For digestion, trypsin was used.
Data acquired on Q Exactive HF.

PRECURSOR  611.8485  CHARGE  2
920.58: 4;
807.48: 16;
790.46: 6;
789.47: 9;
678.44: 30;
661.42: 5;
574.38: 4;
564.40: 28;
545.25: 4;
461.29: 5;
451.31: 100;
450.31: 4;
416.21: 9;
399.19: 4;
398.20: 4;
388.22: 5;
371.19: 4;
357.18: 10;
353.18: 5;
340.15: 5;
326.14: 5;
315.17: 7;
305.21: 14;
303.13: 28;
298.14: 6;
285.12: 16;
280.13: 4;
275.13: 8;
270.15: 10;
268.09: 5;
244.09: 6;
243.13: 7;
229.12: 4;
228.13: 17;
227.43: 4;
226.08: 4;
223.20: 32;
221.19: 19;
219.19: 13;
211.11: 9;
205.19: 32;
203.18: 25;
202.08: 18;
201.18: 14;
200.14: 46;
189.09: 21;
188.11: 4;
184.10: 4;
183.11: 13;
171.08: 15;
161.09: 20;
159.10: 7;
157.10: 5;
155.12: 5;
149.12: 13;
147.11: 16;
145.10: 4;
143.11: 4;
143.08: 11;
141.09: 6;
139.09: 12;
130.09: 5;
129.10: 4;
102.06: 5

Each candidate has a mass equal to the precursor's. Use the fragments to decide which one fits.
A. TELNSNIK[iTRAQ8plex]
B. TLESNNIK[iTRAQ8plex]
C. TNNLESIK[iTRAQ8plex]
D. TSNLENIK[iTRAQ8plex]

Answer: D
b and y ions with a match: 4 for A, 4 for B, 2 for C and 9 for D.

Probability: 0.99
Peak labels: 102.06 Imm-E | 161.09 a2 | 171.08 b2-H2O | 189.09 b2 | 200.14 int NL-CO | 202.08 int SN | 226.08 int EN-H2O | 228.13 int NL | 243.13 int LE | 244.09 int EN | 275.13 a3 | 285.12 b3-H2O | 303.13 b3 | 315.17 int SNL | 357.18 int NLE | 398.20 b4-H2O | 399.19 b4-NH3 | 416.21 b4 | 451.31 y1 | 545.25 b5 | 564.40 y2 | 661.42 y3-NH3 | 678.44 y3 | 789.47 y4-H2O | 790.46 y4-NH3 | 807.48 y4 | 920.58 y5